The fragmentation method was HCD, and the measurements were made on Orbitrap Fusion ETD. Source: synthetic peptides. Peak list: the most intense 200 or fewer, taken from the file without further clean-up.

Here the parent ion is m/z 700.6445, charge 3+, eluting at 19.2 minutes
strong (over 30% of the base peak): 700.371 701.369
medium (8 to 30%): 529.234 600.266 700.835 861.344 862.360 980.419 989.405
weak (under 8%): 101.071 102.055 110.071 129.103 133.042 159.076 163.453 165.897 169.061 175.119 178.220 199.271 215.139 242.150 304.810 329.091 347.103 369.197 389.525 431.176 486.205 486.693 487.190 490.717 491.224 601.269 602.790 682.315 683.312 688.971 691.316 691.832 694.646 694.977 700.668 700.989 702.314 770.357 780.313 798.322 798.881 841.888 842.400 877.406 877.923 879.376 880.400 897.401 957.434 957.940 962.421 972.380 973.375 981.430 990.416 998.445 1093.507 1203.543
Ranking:
* EGC(+57.02)ASGHVVTLQC(+57.02)TAC(+57.02)GHR [almost certain]
PTMs: carbamidomethylation on C3, carbamidomethylation on C13 and carbamidomethylation on C16
Formula: C82H134N30O29S3
Calculated mass: 2098.9095 Da
Precursor error: +1.0 ppm
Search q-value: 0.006
Measured neutral mass: 2098.912 Da
Order taken from the database: E1-G2, S5-V8, C13-T14, G17-H18
Explained peaks:
101.071: imm(Q)
102.055: a1
110.071: imm(H)
133.042: imm(C(cam))
159.076: a2
169.061: b2-H2O
175.119: y1
215.139: TL internal
242.150: LQ internal
329.091: b3-H2O
347.103: b3
369.197: y3
431.176: y7^2
486.205: y8-H2O^2
486.693: y8-NH3^2
487.190: y8-NH3^2 M+1
490.717: b10-H2O^2
491.224: b10-H2O^2 M+1
529.234: y4
600.266: y5
601.269: y5 M+1
683.312: y6-H2O
691.316: b13-H2O^2
694.646: p-H2O^3
694.977: p-H2O^3 M+1
780.313: b8-H2O
798.322: b8
841.888: y15^2
842.400: y15^2 M+1
861.344: y7
862.360: y7 M+1
877.406: y16^2
879.376: b9-H2O
897.401: b9
957.434: y17^2
957.940: y17^2 M+1
972.380: y8-NH3
973.375: y8-NH3 M+1
980.419: b10-H2O
981.430: b10-H2O M+1
989.405: y8
990.416: y8 M+1
998.445: b10
1093.507: b11-H2O
1203.543: y10